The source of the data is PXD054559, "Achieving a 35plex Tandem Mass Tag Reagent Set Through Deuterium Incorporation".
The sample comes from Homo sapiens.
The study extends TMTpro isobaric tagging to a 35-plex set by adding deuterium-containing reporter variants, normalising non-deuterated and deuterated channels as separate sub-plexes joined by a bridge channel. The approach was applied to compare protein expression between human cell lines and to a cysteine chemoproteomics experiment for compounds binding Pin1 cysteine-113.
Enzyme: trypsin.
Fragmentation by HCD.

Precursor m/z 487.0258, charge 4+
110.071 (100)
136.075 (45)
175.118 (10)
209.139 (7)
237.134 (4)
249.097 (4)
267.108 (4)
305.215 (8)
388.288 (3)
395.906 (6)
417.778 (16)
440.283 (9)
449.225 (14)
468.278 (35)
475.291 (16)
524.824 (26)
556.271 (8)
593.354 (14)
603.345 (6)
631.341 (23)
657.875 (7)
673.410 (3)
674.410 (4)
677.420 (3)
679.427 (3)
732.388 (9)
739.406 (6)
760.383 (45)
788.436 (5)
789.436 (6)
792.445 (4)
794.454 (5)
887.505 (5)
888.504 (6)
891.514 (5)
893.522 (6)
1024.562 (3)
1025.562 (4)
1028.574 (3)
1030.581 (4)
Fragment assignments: 175.118 is y1; 417.778 is y4^2; 475.291 is y5^2; 524.824 is y6^2; 593.354 is y7^2; 395.906 is y7^3; 657.875 is y8^2; 739.406 is y9^2; 468.278 is b1; 631.341 is b2; 760.383 is b3; 449.225 is b4^2; 556.271 is b6^2; 440.283 is a1; 603.345 is a2; 732.388 is a3; 209.139 is internal HV-28; 237.134 is internal HV; 249.097 is internal EH-18; 267.108 is internal EH; 110.071 is immonium H; 136.075 is immonium Y; 305.215 is tag ion
Likeliest peptide: (+304.21)-YYEHVDINK(+304.21)R
Conf.: 99%
Runners-up: -
Mods: a TMTpro tag on the N-terminus and a TMTpro tag on K9 | Elemental formula: C76[13C]14H139N19[15N]4O24 | Calculated monoisotopic mass: 1944.0714 Da | Bonds covered: 7 of 9 | From protein: AP-4 complex subunit sigma-1 (AP4S1, Q9Y587) | Residues: 19-28